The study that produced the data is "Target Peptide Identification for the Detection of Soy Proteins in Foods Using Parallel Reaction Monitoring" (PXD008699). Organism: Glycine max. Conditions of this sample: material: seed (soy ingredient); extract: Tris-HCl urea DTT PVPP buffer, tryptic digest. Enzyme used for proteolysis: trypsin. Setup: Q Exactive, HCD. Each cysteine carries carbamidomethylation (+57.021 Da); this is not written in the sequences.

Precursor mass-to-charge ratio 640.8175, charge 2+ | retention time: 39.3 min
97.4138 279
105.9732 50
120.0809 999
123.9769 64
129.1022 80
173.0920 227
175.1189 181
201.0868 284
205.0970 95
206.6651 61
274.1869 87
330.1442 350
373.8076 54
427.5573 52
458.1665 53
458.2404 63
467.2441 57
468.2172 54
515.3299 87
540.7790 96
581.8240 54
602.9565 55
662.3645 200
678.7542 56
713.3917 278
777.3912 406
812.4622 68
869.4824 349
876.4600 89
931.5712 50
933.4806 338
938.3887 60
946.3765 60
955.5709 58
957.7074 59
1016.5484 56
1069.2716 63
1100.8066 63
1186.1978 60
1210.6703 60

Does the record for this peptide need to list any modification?
Yes, the peptide carries deamidation on N6 and oxidation on M7.

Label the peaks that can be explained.
175.1189: y1+ +R, 274.1869: y2+ +V, 515.3299: y4+ +QI, 662.3645: y5+ +M[Oxidation], 777.3912: y6+ +N[Deamidated], 876.4600: y7+ +V, 933.4806: y8+ +G, 467.2441: y8++, 540.7790: y9++ +F, 201.0868: b2+ +EA, 713.3917: y6-CH4SO+, 812.4622: y7-CH4SO+, 869.4824: y8-CH4SO+, 1016.5484: y9-CH4SO+, 330.1442: b3-H2O+, 173.0920: a2+, 205.0970: internal FG, 120.0809: imm. F

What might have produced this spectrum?
EAFGVN[Deamidated]M[Oxidation]QIVR
Est. probability: 99%
Lower-ranked matches: none found

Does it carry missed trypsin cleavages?
Count: 0.

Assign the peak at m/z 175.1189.
m/z 175.1189 is assigned as y1+, that is, the last residue (R), charge 1+.

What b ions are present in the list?
b2.

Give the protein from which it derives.
Glycinin G2 (GY2, P04405), residues 228 to 238.